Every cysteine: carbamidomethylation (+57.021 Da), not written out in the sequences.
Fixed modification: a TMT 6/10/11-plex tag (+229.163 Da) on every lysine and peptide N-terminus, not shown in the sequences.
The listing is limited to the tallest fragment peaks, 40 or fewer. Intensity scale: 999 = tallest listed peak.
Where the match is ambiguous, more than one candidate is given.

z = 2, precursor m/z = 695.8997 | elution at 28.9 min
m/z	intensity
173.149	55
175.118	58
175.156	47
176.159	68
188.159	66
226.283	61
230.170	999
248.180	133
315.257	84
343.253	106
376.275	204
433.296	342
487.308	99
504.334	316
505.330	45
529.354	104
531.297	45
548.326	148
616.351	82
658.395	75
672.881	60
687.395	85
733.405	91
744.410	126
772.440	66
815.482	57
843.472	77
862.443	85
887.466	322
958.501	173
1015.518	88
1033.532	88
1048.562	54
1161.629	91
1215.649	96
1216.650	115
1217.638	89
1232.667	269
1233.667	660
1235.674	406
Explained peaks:
| m/z | ion |
|---|---|
| 230.170 | whole tag |
| 315.257 | a1 |
| 343.253 | b1 |
| 376.275 | y1 |
| 433.296 | y2 |
| 487.308 | b3 |
| 531.297 | y3-NH3 |
| 548.326 | y3 |
| 616.351 | b4 |
| 687.395 | precursor-NH3++ |
| 744.410 | b5 |
| 815.482 | a6 |
| 843.472 | b6 |
| 887.466 | y6-NH3 |
| 958.501 | b7 |
| 1015.518 | b8 |
| 1048.562 | y8 |
Peptide: LSGEQVDGK 0.99
Molecular formula: C54[13C]8H105N13[15N]2O20; Calculated monoisotopic mass: 1389.7869 Da; Mass error: -1.5 ppm; Bonds covered: 7 of 8; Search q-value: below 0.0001; Source protein: Frizzled-6 (FZD6, O60353); Protein positions: 628-636; Organism: Homo sapiens; Neutral mass: 1389.785 Da; Order not fixed by the main ion series: S2-G3

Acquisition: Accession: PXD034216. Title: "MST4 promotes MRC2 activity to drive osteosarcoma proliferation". Material from Homo sapiens was analysed. Sample details: strain: SaOS-2; material: osteosarcoma cells; tmt mix: MST4 overexpression and empty vector control, three replicates each. Digest: trypsin. Instrument: Orbitrap Fusion (fragmentation by HCD).